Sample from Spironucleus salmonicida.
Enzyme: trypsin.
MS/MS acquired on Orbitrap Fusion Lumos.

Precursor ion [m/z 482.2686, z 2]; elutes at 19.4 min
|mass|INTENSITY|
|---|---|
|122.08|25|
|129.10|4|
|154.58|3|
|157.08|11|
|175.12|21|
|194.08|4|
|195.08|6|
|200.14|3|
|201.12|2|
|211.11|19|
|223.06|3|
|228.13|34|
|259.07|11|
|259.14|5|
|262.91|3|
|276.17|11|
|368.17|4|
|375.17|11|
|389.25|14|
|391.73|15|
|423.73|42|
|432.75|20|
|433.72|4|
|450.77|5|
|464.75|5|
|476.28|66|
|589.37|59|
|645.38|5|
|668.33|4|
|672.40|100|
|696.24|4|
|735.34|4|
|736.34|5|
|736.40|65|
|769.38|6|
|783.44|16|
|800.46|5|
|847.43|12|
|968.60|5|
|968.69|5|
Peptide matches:
* VQM[+15.9949]ISITR 99%
Mods: oxidation on M3
Chemical formula: C40H74N12O13S
Calculated monoisotopic mass: 962.5219 Da
Precursor error: +0.8 ppm
Matched intensity: 73%
Bond coverage: 6 of 7
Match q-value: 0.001
Taxon: Spironucleus salmonicida
Order not shown by the fragments: V1-Q2
Peak assignments: 175.12 [y1], 200.14 [a2], 201.12 [internal-IS], 211.11 [b2-NH3], 228.13 [b2], 259.14 [y2-NH3], 276.17 [y2], 375.17 [b3], 389.25 [y3], 423.73 [y7-H2O++], 476.28 [y4], 589.37 [y5], 672.40 [y6-CH4SO], 736.40 [y6], 800.46 [y7-CH4SO], 847.43 [y7-NH3]